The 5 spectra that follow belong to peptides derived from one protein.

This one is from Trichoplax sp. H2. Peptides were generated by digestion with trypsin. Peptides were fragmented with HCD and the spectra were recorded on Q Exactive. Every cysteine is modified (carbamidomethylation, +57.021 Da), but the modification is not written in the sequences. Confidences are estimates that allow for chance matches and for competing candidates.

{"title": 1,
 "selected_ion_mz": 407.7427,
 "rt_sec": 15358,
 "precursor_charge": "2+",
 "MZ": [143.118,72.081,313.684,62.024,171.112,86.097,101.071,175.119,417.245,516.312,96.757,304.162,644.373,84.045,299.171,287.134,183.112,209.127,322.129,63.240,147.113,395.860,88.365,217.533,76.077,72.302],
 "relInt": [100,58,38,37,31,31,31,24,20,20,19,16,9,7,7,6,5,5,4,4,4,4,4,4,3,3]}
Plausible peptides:
- AVQVIER, probability 99%
Annotation: y_1+ 175.119, y_2+ 304.162, y_3+ 417.245, y_4+ 516.312, y_5+ 644.373, b_2+ 171.112, b_3+ 299.171, y_2-NH3+ 287.134, y_5-H2O++ 313.684, a_2+ 143.118, imm. V 72.081, imm. E-H2O 84.045, imm. L/I 86.097, imm. Q 101.071

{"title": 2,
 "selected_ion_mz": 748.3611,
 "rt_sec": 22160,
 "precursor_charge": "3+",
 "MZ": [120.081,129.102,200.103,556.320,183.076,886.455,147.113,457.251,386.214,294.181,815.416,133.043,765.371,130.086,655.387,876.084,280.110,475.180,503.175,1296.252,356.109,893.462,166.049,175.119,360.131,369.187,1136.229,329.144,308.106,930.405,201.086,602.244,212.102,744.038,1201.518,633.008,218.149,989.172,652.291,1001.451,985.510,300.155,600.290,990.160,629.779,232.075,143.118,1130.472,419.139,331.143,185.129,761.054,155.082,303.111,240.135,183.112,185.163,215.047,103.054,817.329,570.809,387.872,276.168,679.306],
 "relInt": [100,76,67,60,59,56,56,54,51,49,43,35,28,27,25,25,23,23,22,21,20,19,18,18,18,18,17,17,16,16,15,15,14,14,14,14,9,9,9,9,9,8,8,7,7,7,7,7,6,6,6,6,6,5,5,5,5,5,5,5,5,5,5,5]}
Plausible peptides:
- GSNDDEKAIAEQVACVVAPNR, probability 99%
Annotation: y_1+ 175.119, y_3+ 386.214, y_4+ 457.251, y_5+ 556.320, y_6+ 655.387, y_7+ 815.416, y_8+ 886.455, b_8+ 817.329, b_9+ 930.405, b_10+ 1001.451, b_12++ 629.779, b_13++ 679.306, y_3-NH3+ 369.187, AEQ internal 329.144, VAC internal 331.143, imm. C(cam) 133.043

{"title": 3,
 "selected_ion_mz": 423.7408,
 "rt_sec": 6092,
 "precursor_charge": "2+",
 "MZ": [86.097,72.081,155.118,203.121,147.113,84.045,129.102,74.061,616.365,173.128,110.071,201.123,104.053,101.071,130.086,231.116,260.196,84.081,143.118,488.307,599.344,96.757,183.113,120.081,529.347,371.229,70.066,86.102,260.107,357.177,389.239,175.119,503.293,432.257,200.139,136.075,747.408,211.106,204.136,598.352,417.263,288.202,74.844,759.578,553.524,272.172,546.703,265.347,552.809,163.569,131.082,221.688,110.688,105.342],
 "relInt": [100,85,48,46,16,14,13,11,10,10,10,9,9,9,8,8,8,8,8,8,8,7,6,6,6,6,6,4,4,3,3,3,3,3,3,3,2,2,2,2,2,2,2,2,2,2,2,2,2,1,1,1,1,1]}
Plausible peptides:
- VMQVELK, probability 99%
Annotation: y_1+ 147.113, y_2+ 260.196, y_3+ 389.239, y_4+ 488.307, y_5+ 616.365, y_6+ 747.408, b_2+ 231.116, y_1-H2O+ 129.102, y_1-NH3+ 130.086, y_3-H2O+ 371.229, y_5-H2O+ 598.352, y_5-NH3+ 599.344, a_2+ 203.121, MQ internal 260.107, QVE internal 357.177, imm. V 72.081, imm. E-H2O 84.045, imm. K-NH3 84.081, imm. L/I 86.097, imm. Q 101.071, imm. M 104.053

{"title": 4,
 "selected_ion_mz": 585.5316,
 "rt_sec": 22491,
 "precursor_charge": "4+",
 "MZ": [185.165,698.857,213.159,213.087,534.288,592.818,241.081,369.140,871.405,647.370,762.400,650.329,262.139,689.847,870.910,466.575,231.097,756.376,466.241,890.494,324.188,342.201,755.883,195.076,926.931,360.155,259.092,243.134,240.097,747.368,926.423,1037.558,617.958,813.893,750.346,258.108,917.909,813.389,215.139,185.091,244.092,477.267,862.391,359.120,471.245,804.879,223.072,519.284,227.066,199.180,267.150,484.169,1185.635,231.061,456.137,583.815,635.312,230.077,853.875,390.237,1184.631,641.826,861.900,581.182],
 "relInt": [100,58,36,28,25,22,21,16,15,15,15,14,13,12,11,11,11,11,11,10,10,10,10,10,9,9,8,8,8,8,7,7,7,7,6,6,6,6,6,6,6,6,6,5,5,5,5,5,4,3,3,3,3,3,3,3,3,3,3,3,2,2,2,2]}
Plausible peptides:
- VIEEQDDNPDFFKDLGSKDK, probability 99%
Annotation: y_2+ 262.139, y_3+ 390.237, y_4+ 477.267, y_5+ 534.288, y_6+ 647.370, y_6++ 324.188, y_7+ 762.400, y_8+ 890.494, y_9+ 1037.558, y_9++ 519.284, y_10+ 1184.631, y_10++ 592.818, y_11++ 650.329, y_12++ 698.857, y_12+++ 466.241, y_13++ 755.883, y_14++ 813.389, y_15++ 870.910, b_2+ 213.159, b_3+ 342.201, b_4+ 471.245, y_10-H2O++ 583.815, y_11-NH3++ 641.826, y_12-H2O++ 689.847, y_13-NH3++ 747.368, y_14-NH3++ 804.879, y_15-H2O++ 861.900, y_15-NH3++ 862.391, y_16-NH3++ 926.423, a_2+ 185.165, PD-CO internal 185.091, PD internal 213.087, IE-CO internal 215.139, DN internal 230.077, DD internal 231.061, EE-CO internal 231.097, EQ-H2O internal 240.097, EE-H2O internal 241.081, IE internal 243.134, QD internal 244.092, EQ internal 258.108, EE internal 259.092, QDD internal 359.120, PDF internal 360.155, PDFFKD internal 750.346, y_12+++ isotope 466.575, y_14++ isotope 813.893, y_15++ isotope 871.405, y_16-NH3++ isotope 926.931, y_10+ isotope 1185.635

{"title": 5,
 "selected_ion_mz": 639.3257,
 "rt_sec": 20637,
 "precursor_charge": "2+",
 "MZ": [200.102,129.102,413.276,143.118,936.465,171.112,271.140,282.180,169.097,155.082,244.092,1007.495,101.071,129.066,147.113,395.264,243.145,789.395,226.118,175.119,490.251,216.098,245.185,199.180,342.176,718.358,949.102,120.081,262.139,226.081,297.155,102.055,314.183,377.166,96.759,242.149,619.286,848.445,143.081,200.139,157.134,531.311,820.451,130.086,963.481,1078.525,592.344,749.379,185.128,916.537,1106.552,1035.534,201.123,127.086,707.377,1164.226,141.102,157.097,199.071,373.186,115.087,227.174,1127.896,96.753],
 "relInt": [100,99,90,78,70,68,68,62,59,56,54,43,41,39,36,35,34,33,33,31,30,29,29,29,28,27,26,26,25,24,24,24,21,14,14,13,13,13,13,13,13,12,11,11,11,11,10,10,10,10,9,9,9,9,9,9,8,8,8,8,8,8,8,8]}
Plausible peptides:
- GAAAAFAVELDDK, probability 90%
Annotation: y_1+ 147.113, y_2+ 262.139, y_3+ 377.166, y_4+ 490.251, y_5+ 619.286, y_6+ 718.358, y_7+ 789.395, y_8+ 936.465, y_9+ 1007.495, y_10+ 1078.525, b_2+ 129.066, b_3+ 200.102, b_4+ 271.140, b_5+ 342.176, y_1-H2O+ 129.102, y_1-NH3+ 130.086, a_2+ 101.071, a_4+ 243.145, a_5+ 314.183, imm. E 102.055, imm. F 120.081

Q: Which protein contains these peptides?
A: HP domain-containing protein (TRIADDRAFT_54421, B3RRZ6, Trichoplax adhaerens).

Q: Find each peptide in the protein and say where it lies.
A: VMQVELK (171-177), VIEEQDDNPDFFKDLGSKDK (231-250), GAAAAFAVELDDK (474-486), AVQVIER (552-558), GSNDDEKAIAEQVACVVAPNR (583-603).

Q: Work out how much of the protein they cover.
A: Coverage = 68/834 residues = 8%.